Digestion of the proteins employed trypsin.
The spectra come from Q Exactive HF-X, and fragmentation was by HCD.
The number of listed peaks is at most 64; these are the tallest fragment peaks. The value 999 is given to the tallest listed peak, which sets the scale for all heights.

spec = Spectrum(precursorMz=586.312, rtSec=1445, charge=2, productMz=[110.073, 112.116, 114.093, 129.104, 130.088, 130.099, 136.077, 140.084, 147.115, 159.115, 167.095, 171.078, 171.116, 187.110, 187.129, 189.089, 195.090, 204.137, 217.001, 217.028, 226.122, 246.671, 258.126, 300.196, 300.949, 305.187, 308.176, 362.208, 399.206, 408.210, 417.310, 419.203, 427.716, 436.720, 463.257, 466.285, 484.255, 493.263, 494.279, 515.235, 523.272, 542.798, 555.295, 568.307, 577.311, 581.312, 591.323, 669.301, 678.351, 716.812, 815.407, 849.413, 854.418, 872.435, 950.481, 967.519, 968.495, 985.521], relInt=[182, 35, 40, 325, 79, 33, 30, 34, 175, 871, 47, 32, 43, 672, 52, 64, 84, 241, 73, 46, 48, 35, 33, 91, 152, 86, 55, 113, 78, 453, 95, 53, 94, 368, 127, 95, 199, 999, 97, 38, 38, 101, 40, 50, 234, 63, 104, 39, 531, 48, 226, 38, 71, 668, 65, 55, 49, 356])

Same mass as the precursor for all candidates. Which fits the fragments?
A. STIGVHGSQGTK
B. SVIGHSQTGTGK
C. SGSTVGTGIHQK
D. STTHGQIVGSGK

Candidate B: SVIGHSQTGTGK.

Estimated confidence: near certain, 99%
Annotation: 110.073 -> H immonium; 129.104 -> y1-H2O; 130.088 -> y1-NH3; 147.115 -> y1; 159.115 -> a2; 167.095 -> int GH-CO; 171.116 -> int IG; 187.110 -> b2; 195.090 -> int GH; 204.137 -> y2; 300.196 -> b3; 305.187 -> y3; 308.176 -> int IGH; 362.208 -> y4; 399.206 -> y8-H2O++; 408.210 -> y8++; 427.716 -> y9-H2O++; 436.720 -> y9++; 463.257 -> y5; 466.285 -> a5; 484.255 -> y10-H2O++; 493.263 -> y10++; 494.279 -> b5; 542.798 -> y11++; 577.311 -> precursor-H2O++; 581.312 -> b6; 591.323 -> y6; 678.351 -> y7; 815.407 -> y8; 854.418 -> y9-H2O; 872.435 -> y9; 950.481 -> b10-H2O; 968.495 -> b10; 985.521 -> y10